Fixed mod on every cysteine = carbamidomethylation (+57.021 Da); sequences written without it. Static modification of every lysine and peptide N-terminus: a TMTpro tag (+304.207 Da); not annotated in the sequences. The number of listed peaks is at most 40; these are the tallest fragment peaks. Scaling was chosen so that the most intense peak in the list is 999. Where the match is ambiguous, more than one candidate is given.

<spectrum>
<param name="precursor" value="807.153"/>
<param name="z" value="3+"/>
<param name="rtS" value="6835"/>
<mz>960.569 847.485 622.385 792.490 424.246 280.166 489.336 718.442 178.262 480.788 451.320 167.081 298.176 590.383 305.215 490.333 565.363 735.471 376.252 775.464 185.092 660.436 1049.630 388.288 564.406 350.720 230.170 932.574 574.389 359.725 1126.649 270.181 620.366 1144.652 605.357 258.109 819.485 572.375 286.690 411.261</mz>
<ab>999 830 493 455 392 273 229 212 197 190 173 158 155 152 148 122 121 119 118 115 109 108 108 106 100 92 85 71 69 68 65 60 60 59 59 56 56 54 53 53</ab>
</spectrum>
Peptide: AITQELPSLLGSIGLGKN 99%
Theoretical neutral mass: 2418.4343 Da
Explained intensity: 78%
Protein: Sarcalumenin (Srl, Q7TQ48)
Protein's organism: Mus musculus
Measured neutral mass: 2418.437 Da
Order taken from the database: P7-S8, G11-I13, K17-N18
Fragment assignments: 565.36 (y(2)), 622.39 (y(3)), 735.47 (y(4)), 792.49 (y(5)), 1049.63 (y(8)), 376.25 (b(1)), 489.34 (b(2)), 590.38 (b(3)), 718.44 (b(4)), 847.49 (b(5)), 960.57 (b(6)), 1144.65 (b(8)), 605.36 (y(3)-NH3), 359.73 (y(4)-NH3^2), 775.46 (y(5)-NH3), 572.38 (b(3)-H2O), 1126.65 (b(8)-H2O), 819.49 (a(5)), 932.57 (a(6)), 167.08 (int(PS-H2O)), 185.09 (int(PS)), 258.11 (int(QE)), 280.17 (int(LPS-H2O)), 298.18 (int(LPS)), 411.26 (int(LPSL)), 490.33 (int(GK)), 660.44 (int(GLGK)), 305.22 (whole tag)

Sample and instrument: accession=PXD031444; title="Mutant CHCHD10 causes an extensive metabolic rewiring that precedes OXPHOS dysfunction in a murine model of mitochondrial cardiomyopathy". Organism(s): Mus musculus. The sample: material: heart. Cleaved with trypsin. MS instrument: Orbitrap Fusion Lumos | fragmentation: HCD.